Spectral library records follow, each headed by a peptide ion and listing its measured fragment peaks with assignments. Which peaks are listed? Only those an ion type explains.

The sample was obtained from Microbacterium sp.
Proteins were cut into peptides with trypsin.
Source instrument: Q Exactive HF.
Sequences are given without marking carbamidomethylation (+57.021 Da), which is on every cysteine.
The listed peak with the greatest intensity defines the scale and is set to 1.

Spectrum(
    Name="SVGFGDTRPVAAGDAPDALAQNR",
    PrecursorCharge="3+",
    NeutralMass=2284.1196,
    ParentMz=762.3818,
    mass_to_charge=np.array([159.113,175.119,187.108,213.087,244.129,284.124,377.147,397.206,417.216,488.257,601.341,672.380,787.405,884.458,955.494,1215.593,1330.628,1401.663]),
    i=np.array([1.00,0.08,0.33,0.13,0.14,0.09,0.03,0.03,0.04,0.13,0.09,0.18,0.13,0.36,0.12,0.03,0.04,0.03]),
    ann=["a2","y1","b2","internal-PD","b3","internal-DAP","internal-GFGD","internal-PDAL","y3","y4","y5","y6","y7","y8","y9","b13","b14","b15"]
)
Conf.: 99%

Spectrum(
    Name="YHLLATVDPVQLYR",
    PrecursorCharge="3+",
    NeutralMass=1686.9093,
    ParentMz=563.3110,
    mass_to_charge=np.array([136.076,157.133,158.092,169.133,173.129,175.119,185.092,185.130,197.128,201.124,213.087,215.103,242.152,251.150,273.134,301.129,321.155,325.186,338.183,414.212,451.265,527.297,561.313,579.325,598.334,671.391,678.397,681.370,699.380,758.424,775.444,780.445,890.479,913.480]),
    i=np.array([0.63,0.05,0.03,0.47,0.04,0.41,0.10,0.04,0.23,0.05,0.04,0.05,0.04,0.05,0.04,0.53,0.08,0.10,0.14,0.49,0.25,0.14,0.13,1.00,0.19,0.04,0.31,0.25,0.28,0.04,0.85,0.06,0.19,0.20]),
    ann=["imm Y","internal-LA-CO","y1-NH3","internal-PV-CO","internal-TV-CO","y1","internal-DP-CO","internal-LA","internal-PV","internal-TV","internal-DP","internal-VD","internal-QL","internal-HL","a2","b2","y2-NH3","internal-PVQ","y2","b3","y3","b4","y4-H2O","y4","b5","a6","y5","b6-H2O","b6","y6-NH3","y6","b7-H2O","y7","b8"]
)
Conf.: 99%

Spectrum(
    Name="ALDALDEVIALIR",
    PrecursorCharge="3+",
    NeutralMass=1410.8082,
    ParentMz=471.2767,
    mass_to_charge=np.array([102.056,157.134,159.077,175.119,185.129,187.071,245.076,271.177,288.206,300.155,371.192,401.286,585.409,684.473,928.554]),
    i=np.array([0.07,1.00,0.09,0.35,0.52,0.22,0.09,0.07,0.15,0.39,0.23,0.41,0.76,0.10,0.09]),
    ann=["imm E","a2","internal-DA-CO","y1","b2","internal-DA","internal-DE","y2-NH3","y2","b3","b4","y3","y5","y6","y8"]
)
Conf.: 99%